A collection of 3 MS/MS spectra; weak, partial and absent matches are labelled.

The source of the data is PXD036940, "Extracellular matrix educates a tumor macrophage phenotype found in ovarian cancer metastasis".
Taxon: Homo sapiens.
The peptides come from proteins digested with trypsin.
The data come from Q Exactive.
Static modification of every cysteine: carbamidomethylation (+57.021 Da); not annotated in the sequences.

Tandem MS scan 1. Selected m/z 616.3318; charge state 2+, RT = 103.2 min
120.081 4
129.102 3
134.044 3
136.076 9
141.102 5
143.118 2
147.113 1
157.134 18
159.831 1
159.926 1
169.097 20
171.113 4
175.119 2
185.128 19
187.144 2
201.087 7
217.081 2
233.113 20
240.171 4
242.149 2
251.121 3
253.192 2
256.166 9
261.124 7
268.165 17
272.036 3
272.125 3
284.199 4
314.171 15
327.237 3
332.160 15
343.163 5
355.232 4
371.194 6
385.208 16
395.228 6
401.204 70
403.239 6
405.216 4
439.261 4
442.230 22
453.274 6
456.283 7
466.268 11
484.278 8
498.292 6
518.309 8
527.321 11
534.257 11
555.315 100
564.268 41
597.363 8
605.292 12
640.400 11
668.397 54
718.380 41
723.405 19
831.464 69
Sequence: AIAELGIYPAVD
Confidence: 99%
Peak assignments:
- 134.044: y1
- 136.076: Y immonium
- 141.102: int(PA-CO)
- 143.118: int(LG-CO)
- 157.134: a2
- 169.097: int(PA)
- 171.113: int(LG)
- 185.128: b2
- 201.087: int(AE)
- 233.113: y2
- 256.166: b3
- 261.124: int(YP)
- 268.165: int(PAV)
- 284.199: int(LGI)
- 314.171: int(IAE)
- 332.160: int(YPA)
- 371.194: int(AELG)
- 385.208: b4
- 401.204: y4
- 498.292: b5
- 527.321: a6
- 555.315: b6
- 564.268: y5
- 640.400: a7
- 668.397: b7
- 831.464: b8

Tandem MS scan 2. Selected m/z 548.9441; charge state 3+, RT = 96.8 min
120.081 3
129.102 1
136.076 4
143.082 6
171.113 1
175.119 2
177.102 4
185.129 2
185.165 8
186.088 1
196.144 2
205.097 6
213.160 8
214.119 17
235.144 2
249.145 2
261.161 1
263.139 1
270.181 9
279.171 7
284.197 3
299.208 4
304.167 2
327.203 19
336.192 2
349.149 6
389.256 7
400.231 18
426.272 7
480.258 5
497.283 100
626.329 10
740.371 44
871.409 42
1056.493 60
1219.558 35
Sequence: (carb)-VALVYGQMNEPPGAR
Confidence: 75%
Peak assignments:
- 136.076: Y immonium
- 143.082: b1
- 175.119: y1
- 185.129: int(AL)
- 185.165: int(LV-CO)
- 186.088: int(GQ)
- 213.160: int(LV)
- 214.119: b2
- 235.144: int(VY-CO)
- 249.145: y5^2
- 263.139: int(VY)
- 284.197: int(ALV)
- 299.208: a3
- 327.203: b3
- 349.149: int(YGQ)
- 400.231: y4
- 426.272: b4
- 480.258: y5-NH3
- 497.283: y5
- 626.329: y6
- 740.371: y7
- 871.409: y8
- 1056.493: y10
- 1219.558: y11

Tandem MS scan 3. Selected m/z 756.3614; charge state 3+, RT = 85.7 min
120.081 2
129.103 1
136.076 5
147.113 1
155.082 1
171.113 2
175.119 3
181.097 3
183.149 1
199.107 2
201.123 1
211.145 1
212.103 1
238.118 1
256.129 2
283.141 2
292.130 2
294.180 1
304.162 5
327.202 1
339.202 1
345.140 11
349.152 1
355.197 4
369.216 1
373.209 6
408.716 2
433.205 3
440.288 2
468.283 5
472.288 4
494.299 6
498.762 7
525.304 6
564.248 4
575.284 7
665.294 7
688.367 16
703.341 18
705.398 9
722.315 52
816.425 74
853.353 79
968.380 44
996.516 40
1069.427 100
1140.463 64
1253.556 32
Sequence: IPSAVGYQPTLATDMGTMQ(deam)ER
Confidence: 99%
Peak assignments:
- 136.076: Y immonium
- 171.113: int(AV)
- 175.119: y1
- 181.097: int(PT-H2O)
- 183.149: a2
- 199.107: int(PT)
- 211.145: b2
- 238.118: int(PSA-H2O)
- 256.129: int(PSA)
- 292.130: int(YQ)
- 304.162: y2
- 349.152: int(GYQ)
- 355.197: int(PSAV)
- 369.216: b4
- 433.205: y3
- 440.288: a5
- 468.283: b5
- 525.304: b6
- 564.248: y4
- 575.284: int(PSAVGY)
- 665.294: y5
- 688.367: b7
- 722.315: y6
- 816.425: b8
- 853.353: y7
- 968.380: y8
- 996.516: b10-H2O
- 1069.427: y9
- 1140.463: y10
- 1253.556: y11